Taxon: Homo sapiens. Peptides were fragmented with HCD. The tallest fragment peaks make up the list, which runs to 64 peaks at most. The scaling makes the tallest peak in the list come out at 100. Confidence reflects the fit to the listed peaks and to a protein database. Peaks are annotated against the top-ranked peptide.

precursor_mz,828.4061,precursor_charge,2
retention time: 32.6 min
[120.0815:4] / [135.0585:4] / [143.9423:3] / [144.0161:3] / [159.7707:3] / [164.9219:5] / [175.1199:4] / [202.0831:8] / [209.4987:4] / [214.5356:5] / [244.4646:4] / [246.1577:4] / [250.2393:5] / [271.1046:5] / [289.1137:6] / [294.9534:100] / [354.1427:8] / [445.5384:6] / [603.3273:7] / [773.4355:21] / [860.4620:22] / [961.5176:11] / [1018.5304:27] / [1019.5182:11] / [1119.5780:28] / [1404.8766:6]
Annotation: y1 +R (175.1199), y2 +A (246.1577), y5 +QTQ (603.3273), y7 +GI (773.4355), y8 +S (860.4620), y9 +T (961.5176), y10 +G (1018.5304), y11 +T (1119.5780), b2 +SN (202.0831), b3 +S (289.1137), b3-H2O (271.1046), imm F (120.0815)
Suggested sequence: SNSTFTGTSGIQTQAR (0.99)
Modifications: none; Elemental formula: C67H110N22O27; Calculated monoisotopic mass: 1654.7911 Da; Precursor mass error: +4.0 ppm; Intensity explained: 47%; Backbone bonds with an ion: 10 of 15; Neutral mass: 1654.798 Da